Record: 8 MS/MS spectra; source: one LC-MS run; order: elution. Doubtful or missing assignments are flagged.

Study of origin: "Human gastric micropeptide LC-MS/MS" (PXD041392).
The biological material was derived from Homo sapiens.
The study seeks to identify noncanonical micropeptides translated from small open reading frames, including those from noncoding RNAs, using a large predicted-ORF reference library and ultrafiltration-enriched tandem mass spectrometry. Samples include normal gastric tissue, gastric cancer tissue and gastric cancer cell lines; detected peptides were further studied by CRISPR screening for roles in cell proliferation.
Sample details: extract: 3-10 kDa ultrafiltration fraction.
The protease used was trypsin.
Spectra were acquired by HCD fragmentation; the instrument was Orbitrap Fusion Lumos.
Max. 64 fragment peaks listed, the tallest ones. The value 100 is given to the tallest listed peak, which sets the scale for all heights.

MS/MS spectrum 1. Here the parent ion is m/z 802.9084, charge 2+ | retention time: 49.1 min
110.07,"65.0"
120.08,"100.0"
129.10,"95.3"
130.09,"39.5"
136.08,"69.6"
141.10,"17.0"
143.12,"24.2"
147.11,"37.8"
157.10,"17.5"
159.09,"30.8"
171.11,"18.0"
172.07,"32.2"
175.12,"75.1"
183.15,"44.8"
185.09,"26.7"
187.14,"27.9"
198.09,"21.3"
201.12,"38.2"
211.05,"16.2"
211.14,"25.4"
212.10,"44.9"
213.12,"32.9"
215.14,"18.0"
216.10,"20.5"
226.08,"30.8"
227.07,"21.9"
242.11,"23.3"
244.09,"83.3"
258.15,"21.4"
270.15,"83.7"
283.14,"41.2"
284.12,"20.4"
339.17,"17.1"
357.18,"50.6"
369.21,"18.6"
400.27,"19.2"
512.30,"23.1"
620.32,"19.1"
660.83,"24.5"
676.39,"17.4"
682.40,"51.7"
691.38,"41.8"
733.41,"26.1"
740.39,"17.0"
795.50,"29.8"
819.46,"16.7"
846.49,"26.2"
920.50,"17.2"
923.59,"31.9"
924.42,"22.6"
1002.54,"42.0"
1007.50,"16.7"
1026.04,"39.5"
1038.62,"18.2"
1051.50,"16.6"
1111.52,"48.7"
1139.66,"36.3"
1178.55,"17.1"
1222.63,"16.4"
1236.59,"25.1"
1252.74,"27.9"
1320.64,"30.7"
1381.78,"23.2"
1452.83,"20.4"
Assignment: (+27.99)-ALGVSNFSHFQIEK (uncertain)
Observed mass: 1603.802 Da
What each peak is: 110.07 [immonium H] | 120.08 [immonium F] | 129.10 [y1-H2O] | 130.09 [y1-NH3] | 147.11 [y1] | 213.12 [b2] | 258.15 [y2-H2O] | 270.15 [b3] | 369.21 [b4] | 924.42 [b9-NH3] | 1236.59 [y10]

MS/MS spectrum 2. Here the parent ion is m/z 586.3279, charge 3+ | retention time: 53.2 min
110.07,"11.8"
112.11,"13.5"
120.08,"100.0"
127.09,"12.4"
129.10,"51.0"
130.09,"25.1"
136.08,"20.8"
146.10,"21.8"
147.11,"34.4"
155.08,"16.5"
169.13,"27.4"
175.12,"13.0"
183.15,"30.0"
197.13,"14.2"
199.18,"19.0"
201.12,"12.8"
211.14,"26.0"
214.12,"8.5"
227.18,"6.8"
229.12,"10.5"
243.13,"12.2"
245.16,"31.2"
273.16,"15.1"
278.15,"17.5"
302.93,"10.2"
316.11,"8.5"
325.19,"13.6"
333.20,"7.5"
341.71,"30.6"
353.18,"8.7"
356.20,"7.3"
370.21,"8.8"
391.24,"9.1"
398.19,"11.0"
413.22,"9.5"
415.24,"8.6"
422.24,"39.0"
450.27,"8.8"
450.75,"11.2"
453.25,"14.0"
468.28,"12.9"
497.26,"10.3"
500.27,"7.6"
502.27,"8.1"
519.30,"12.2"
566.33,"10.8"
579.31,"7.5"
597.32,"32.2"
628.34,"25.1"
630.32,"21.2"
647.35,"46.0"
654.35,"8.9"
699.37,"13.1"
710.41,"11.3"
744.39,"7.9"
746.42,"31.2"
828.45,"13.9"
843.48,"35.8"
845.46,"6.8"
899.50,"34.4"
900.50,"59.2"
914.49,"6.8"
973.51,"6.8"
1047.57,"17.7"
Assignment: (+26.02)-IAKEEIFGPVQQIMK (probable)
Cleavages seen: 11 of 14
Source protein: Aldehyde dehydrogenase 1A1 (ALDH1A1, P00352)
Observed mass: 1755.962 Da
What each peak is: 112.11 [a1] | 120.08 [immonium F] | 127.09 [GP-CO internal] | 129.10 [y1-H2O] | 130.09 [y1-NH3] | 147.11 [y1] | 155.08 [GP internal] | 169.13 [PV-CO internal] | 183.15 [a2] | 197.13 [PV internal] | 211.14 [b2] | 243.13 [EI internal] | 278.15 [y2] | 325.19 [PVQ internal] | 356.20 [VQQ internal] | 391.24 [y3] | 422.24 [y7++] | 450.27 [b4-H2O] | 450.75 [y8++] | 453.25 [PVQQ internal] | 468.28 [b4] | 500.27 [KEEI internal] | 502.27 [y4-NH3] | 579.31 [b5-H2O] | 597.32 [b5] | 630.32 [y5-NH3] | 647.35 [y5] | 746.42 [y6] | 843.48 [y7] | 900.50 [y8] | 914.49 [b8] | 1047.57 [y9]

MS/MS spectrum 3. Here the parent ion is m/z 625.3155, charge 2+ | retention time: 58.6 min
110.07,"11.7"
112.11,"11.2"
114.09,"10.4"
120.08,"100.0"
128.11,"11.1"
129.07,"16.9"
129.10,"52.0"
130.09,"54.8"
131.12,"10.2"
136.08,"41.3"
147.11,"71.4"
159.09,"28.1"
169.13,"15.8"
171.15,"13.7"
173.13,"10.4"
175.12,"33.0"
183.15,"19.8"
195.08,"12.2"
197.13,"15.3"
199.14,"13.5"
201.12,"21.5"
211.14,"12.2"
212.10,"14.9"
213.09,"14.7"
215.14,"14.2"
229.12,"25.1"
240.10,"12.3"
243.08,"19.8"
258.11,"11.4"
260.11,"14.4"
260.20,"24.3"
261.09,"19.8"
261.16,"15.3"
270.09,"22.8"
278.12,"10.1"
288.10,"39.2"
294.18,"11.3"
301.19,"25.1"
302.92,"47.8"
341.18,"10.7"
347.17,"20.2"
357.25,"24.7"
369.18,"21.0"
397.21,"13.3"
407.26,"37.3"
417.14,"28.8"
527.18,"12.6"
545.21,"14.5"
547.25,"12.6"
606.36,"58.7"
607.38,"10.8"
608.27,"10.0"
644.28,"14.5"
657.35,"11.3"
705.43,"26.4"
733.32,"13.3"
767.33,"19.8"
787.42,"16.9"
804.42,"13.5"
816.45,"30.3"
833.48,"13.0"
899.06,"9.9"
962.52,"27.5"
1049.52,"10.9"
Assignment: (+27.99)-QMEQVAQFLK (probable)
Cleavages seen: 7 of 9
Source protein: Transgelin (TAGLN, Q01995)
Observed mass: 1248.616 Da
What each peak is: 120.08 [immonium F] | 129.07 [a1] | 129.10 [y1-H2O] | 130.09 [y1-NH3] | 147.11 [y1] | 240.10 [EQ-H2O internal] | 243.08 [ME-H2O internal] | 258.11 [EQ internal] | 260.11 [a2] | 260.20 [y2] | 261.09 [ME internal] | 261.16 [FL internal] | 270.09 [b2-H2O] | 288.10 [b2] | 347.17 [AQF internal] | 407.26 [y3] | 417.14 [b3] | 527.18 [b4-H2O] | 545.21 [b4] | 606.36 [y5] | 644.28 [b5] | 705.43 [y6] | 816.45 [y7-NH3] | 833.48 [y7] | 962.52 [y8]

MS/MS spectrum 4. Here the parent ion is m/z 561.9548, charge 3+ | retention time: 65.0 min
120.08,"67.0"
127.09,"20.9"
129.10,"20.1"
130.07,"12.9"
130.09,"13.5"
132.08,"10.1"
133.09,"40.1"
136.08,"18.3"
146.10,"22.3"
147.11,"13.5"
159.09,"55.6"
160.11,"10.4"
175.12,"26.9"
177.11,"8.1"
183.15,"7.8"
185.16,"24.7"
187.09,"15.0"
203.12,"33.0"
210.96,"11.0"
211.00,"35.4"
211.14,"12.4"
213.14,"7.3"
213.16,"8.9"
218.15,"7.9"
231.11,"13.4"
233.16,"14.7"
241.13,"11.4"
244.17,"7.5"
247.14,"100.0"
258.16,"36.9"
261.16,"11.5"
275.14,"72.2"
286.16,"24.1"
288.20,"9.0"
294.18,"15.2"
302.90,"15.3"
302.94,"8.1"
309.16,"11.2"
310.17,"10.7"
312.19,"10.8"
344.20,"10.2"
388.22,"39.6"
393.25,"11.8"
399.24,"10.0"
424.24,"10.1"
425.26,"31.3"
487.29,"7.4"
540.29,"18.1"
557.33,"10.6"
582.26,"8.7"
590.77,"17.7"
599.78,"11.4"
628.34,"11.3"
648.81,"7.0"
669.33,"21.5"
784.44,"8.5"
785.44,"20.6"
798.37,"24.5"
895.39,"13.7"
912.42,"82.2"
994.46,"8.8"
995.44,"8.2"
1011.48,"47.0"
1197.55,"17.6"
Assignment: (+26.02)-TFLVWVNEEDHLR (probable)
Cleavages seen: 11 of 12
Source protein: Creatine kinase B-type (CKB, P12277)
Observed mass: 1682.843 Da
What each peak is: 120.08 [immonium F] | 159.09 [immonium W] | 175.12 [y1] | 185.16 [LV-CO internal] | 213.14 [y3++] | 213.16 [LV internal] | 233.16 [FL-CO internal] | 247.14 [a2] | 258.16 [VW-CO internal] | 261.16 [FL internal] | 275.14 [b2] | 286.16 [VW internal] | 288.20 [y2] | 388.22 [b3] | 399.24 [LVW internal] | 425.26 [y3] | 487.29 [b4] | 540.29 [y4] | 590.77 [y9-NH3++] | 648.81 [y10++] | 669.33 [y5] | 798.37 [y6] | 895.39 [y7-NH3] | 912.42 [y7] | 994.46 [y8-NH3] | 1011.48 [y8] | 1197.55 [y9]

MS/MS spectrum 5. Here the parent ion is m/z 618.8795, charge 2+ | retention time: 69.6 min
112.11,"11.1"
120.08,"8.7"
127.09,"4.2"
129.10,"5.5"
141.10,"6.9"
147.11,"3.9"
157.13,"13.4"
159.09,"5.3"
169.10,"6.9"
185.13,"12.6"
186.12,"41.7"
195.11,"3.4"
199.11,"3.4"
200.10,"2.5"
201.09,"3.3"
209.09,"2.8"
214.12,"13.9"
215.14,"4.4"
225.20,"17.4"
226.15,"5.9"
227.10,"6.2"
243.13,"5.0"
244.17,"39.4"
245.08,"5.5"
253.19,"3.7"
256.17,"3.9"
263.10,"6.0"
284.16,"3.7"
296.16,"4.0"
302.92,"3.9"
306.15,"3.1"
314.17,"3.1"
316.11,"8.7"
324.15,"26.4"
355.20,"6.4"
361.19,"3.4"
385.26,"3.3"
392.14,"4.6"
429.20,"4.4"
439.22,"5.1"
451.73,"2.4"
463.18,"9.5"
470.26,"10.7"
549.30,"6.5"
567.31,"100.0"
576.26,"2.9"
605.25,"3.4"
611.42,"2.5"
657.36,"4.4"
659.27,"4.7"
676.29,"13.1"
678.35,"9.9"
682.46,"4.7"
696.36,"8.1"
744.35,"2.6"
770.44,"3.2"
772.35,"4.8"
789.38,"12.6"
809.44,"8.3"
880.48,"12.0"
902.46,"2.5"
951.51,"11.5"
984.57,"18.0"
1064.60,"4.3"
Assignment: (+26.02)-LIGNMALLPIR (outside chance)
Observed mass: 1235.744 Da
What each peak is: 112.11 [a1] | 225.20 [a2] | 253.19 [b2] | 385.26 [y3] | 611.42 [y5] | 682.46 [y6] | 984.57 [y9]

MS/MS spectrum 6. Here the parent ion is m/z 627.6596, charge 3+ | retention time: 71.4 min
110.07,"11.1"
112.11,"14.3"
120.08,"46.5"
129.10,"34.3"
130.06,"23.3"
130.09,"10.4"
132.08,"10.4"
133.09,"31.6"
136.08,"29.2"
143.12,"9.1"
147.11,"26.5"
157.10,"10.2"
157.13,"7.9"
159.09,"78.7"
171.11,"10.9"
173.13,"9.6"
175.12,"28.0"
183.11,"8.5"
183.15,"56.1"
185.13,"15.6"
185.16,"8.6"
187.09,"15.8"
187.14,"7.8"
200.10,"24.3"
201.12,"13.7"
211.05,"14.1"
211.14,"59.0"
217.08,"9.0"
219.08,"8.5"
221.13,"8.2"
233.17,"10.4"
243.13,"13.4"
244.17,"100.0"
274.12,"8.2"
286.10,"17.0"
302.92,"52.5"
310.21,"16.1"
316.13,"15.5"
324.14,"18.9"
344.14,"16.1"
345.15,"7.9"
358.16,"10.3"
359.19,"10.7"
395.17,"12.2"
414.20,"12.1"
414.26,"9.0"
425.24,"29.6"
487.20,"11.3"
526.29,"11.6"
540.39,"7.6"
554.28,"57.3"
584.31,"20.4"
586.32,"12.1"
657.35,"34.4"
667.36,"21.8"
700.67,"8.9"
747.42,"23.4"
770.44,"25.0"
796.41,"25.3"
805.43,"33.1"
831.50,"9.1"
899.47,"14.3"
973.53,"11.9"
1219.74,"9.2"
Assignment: (+26.02)-ALVDELEWEIAQVDPK (probable)
Cleavages seen: 13 of 15
Source protein: Protein canopy homolog 2 (CNPY2, Q9Y2B0)
Observed mass: 1879.957 Da
What each peak is: 129.10 [y1-H2O] | 130.09 [y1-NH3] | 147.11 [y1] | 157.13 [IA-CO internal] | 159.09 [immonium W] | 183.15 [a2] | 185.13 [IA internal] | 200.10 [AQ internal] | 211.14 [b2] | 243.13 [EL internal] | 244.17 [y2] | 310.21 [b3] | 316.13 [EW internal] | 344.14 [VDE internal] | 358.16 [DEL internal] | 359.19 [y3] | 414.20 [AQVD internal] | 425.24 [b4] | 526.29 [a5] | 554.28 [b5] | 586.32 [y5] | 657.35 [y6] | 667.36 [b6] | 770.44 [y7] | 796.41 [b7] | 899.47 [y8]

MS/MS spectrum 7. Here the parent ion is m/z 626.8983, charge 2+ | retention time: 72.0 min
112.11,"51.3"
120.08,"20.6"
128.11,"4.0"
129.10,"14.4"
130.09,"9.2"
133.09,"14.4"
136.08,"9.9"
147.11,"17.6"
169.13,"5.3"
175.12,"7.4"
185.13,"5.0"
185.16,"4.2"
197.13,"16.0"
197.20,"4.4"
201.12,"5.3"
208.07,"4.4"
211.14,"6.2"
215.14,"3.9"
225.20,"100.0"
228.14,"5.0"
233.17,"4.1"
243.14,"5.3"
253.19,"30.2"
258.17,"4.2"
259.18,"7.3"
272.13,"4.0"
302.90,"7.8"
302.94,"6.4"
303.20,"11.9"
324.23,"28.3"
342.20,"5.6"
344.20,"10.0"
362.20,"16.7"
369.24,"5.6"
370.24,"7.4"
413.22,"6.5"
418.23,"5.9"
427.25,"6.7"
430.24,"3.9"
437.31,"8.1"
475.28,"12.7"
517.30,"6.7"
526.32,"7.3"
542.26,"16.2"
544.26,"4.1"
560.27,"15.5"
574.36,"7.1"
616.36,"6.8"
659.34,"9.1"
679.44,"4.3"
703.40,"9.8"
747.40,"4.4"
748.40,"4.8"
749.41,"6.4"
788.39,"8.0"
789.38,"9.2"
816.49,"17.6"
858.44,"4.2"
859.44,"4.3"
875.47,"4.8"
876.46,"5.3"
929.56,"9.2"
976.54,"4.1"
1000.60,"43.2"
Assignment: (+26.02)-LIALLEVLSQK (favoured)
Observed mass: 1251.782 Da
What each peak is: 112.11 [a1] | 129.10 [y1-H2O] | 130.09 [y1-NH3] | 147.11 [y1] | 185.13 [IA internal] | 201.12 [LS internal] | 215.14 [LE-CO internal] | 225.20 [a2] | 243.14 [LE internal] | 253.19 [b2] | 324.23 [b3] | 342.20 [LEV internal] | 344.20 [y3-H2O] | 362.20 [y3] | 427.25 [ALLE internal] | 437.31 [b4] | 475.28 [y4] | 574.36 [y5] | 679.44 [b6] | 703.40 [y6] | 816.49 [y7] | 929.56 [y8] | 1000.60 [y9]

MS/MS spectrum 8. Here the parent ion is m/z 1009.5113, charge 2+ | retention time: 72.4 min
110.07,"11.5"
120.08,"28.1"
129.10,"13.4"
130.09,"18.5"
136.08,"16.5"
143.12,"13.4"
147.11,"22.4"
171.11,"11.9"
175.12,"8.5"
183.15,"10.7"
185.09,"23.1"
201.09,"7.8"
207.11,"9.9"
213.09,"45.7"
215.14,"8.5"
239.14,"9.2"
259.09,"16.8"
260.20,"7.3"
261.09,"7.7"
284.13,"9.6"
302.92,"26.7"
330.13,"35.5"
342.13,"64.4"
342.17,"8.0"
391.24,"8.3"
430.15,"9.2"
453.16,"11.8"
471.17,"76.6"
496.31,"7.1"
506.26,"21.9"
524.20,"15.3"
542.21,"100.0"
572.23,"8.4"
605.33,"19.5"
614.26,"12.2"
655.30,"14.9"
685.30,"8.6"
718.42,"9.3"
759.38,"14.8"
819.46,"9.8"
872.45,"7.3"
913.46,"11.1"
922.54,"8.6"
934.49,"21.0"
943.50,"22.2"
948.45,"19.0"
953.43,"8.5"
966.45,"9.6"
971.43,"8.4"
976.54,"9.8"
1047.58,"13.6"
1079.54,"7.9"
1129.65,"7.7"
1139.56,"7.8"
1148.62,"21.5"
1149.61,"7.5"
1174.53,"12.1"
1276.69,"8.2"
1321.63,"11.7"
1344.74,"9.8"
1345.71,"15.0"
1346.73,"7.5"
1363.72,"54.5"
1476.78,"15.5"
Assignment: (+26.02)-DAEEAISQTIDTIVDMIK (probable)
Cleavages seen: 16 of 17
Source protein: Collagen alpha-1(VI) chain (COL6A1, P12109)
Observed mass: 2017.008 Da
What each peak is: 129.10 [y1-H2O] | 130.09 [y1-NH3] | 147.11 [y1] | 185.09 [a2] | 201.09 [AE internal] | 213.09 [b2] | 215.14 [TI internal] | 259.09 [EE internal] | 260.20 [y2] | 330.13 [AEE internal] | 342.13 [b3] | 391.24 [y3] | 453.16 [b4-H2O] | 471.17 [b4] | 506.26 [y4] | 524.20 [b5-H2O] | 542.21 [b5] | 605.33 [y5] | 655.30 [b6] | 718.42 [y6] | 819.46 [y7] | 934.49 [y8] | 953.43 [b9-H2O] | 971.43 [b9] | 1047.58 [y9] | 1148.62 [y10] | 1276.69 [y11] | 1345.71 [y12-H2O] | 1363.72 [y12] | 1476.78 [y13]